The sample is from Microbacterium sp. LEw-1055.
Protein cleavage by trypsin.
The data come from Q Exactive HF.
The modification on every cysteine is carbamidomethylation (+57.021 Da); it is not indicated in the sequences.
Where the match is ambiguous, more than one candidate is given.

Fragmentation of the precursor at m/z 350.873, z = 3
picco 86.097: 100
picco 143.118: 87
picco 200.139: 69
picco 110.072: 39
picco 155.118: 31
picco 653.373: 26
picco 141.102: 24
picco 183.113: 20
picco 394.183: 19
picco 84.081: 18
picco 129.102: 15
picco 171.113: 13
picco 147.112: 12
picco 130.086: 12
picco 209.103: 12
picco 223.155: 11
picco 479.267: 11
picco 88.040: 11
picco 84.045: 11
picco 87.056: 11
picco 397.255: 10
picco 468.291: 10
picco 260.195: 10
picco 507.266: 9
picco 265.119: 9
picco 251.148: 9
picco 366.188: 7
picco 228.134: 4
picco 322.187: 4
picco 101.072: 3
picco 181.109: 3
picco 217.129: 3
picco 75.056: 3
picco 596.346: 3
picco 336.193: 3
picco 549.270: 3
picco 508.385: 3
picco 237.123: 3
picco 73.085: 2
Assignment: NIAVGQAHIK, confident
Modified residues: none; Chemical formula: C46H79N15O13; Calculated mass: 1049.5982 Da; Share of listed intensity explained: 78%; Bond coverage: 7 of 9; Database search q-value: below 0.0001; From protein: Small ribosomal subunit protein uS11 (rpsK, A0A147F509); Location: 18-27
Marked peaks: Imm-Q-NH3 = 84.045, Imm-K-NH3 = 84.081, Imm-L/I = 86.097, a1+ = 87.056, Imm-Q = 101.072, Imm-H = 110.072, y1-H2O+ = 129.102, y1-NH3+ = 130.086, int. AV-CO = 143.118, y1+ = 147.112, int. AV = 171.113, int. AH-CO = 181.109, a2+ = 200.139, int. AH = 209.103, int. HI-CO = 223.155, b2+ = 228.134, int. HI = 251.148, y2+ = 260.195, int. AHI = 322.187, int. GQAH = 394.183, y3+ = 397.255, y4+ = 468.291, y5+ = 596.346, y6+ = 653.373